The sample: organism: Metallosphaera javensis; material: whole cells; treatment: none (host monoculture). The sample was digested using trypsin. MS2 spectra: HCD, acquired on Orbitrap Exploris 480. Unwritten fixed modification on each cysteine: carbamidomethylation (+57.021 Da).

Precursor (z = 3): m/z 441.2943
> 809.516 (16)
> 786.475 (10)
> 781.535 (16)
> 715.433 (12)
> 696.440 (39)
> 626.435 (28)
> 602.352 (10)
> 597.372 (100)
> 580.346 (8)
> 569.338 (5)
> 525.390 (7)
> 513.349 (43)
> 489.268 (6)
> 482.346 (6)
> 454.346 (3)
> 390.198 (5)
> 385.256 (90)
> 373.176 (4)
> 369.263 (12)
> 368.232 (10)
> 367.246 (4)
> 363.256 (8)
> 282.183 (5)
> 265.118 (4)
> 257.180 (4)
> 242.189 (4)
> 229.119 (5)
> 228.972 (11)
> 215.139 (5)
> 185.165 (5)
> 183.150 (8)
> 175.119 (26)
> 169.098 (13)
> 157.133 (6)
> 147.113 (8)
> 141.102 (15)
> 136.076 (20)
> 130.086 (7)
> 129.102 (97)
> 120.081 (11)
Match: RIVLDVLKPIR (moderate, 70%); RLVLDVLKPIR (very low, 25%)
These differ only by I and L, which have the same mass.
Measured neutral mass: 1320.861 Da
Ion assignments for the leading candidate: 175.119: y1; 229.119: int. LD; 257.180: y4(2+); 363.256: y6(2+); 367.246: y3-H2O; 368.232: y3-NH3; 369.263: b3; 385.256: y3; 482.346: b4; 513.349: y4; 580.346: b5-NH3; 597.372: b5; 626.435: y5; 696.440: b6; 781.535: a7; 809.516: b7